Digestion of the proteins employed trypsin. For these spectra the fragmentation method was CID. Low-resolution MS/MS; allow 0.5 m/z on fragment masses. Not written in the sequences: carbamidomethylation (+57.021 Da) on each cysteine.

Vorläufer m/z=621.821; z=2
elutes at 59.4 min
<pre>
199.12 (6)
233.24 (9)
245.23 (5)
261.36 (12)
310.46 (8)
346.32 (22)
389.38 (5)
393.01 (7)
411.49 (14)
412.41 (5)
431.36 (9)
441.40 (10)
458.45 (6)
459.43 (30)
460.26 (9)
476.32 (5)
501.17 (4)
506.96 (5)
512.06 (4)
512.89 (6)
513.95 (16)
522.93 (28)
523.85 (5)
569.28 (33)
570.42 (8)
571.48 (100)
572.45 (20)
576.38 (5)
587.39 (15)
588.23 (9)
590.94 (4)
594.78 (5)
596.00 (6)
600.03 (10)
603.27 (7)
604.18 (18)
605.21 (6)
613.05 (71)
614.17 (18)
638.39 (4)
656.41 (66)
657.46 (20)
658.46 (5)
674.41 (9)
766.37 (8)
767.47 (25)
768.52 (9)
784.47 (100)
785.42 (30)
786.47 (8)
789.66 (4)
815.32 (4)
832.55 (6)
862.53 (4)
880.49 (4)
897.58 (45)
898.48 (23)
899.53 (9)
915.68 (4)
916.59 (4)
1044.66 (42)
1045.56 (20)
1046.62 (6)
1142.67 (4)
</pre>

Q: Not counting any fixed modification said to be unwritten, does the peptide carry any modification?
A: No modifications to list.

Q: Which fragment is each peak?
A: b2 (199.12), y2 (310.46), b3 (346.32), y7^2 (393.01), y3 (411.49), y3 13C (412.41), a4 (431.36), b4-H2O (441.40), b4 (459.43), b4 13C (460.26), y9-H2O^2 (513.95), y9^2 (522.93), y5 (569.28), y10^2 (571.48), b5 (587.39), precursor-H2O^2 (613.05), y6-H2O (638.39), y6 (656.41), b6 (674.41), y7-NH3 (767.47), y7-NH3 13C (768.52), y7 (784.47), y7 13C (785.42), b8 (832.55), y8-NH3 (880.49), y8 (897.58), y8 13C (898.48), b9-H2O (915.68), b9-NH3 (916.59), y9 (1044.66), y9 13C (1045.56)

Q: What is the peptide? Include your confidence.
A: {"TPFLQSGTTYK": "very high"}